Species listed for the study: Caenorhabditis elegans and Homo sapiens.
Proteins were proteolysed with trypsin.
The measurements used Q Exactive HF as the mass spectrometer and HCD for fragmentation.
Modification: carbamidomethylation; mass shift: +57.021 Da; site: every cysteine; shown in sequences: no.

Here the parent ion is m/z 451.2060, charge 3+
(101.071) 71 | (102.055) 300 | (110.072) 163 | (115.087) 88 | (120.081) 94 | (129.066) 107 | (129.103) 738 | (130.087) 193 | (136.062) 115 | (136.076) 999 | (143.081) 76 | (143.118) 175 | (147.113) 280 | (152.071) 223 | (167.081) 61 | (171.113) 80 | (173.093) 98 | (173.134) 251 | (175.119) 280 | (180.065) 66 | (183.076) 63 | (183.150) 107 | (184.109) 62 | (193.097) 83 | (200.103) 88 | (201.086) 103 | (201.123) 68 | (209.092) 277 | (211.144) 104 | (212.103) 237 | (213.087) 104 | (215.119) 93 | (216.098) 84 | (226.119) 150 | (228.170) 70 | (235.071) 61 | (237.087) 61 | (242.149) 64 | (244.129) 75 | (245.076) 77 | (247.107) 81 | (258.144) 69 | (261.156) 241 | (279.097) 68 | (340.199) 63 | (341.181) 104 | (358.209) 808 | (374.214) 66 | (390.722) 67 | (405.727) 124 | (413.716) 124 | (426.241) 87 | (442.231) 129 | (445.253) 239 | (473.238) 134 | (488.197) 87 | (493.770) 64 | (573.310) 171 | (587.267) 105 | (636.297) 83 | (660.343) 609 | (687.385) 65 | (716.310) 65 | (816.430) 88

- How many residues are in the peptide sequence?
  Residues: 11.

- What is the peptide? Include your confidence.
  {"VKEDDEYDPNK": 0.99}

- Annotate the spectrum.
  147.113 y1
261.156 y2
358.209 y3
473.238 y4
636.297 y5
228.170 b2
587.267 b5
716.310 b6
129.103 y1-H2O
130.087 y1-NH3
244.129 y2-NH3
340.199 y3-H2O
341.181 y3-NH3
211.144 b2-NH3
488.197 int KEDD
102.055 E immonium
136.076 Y immonium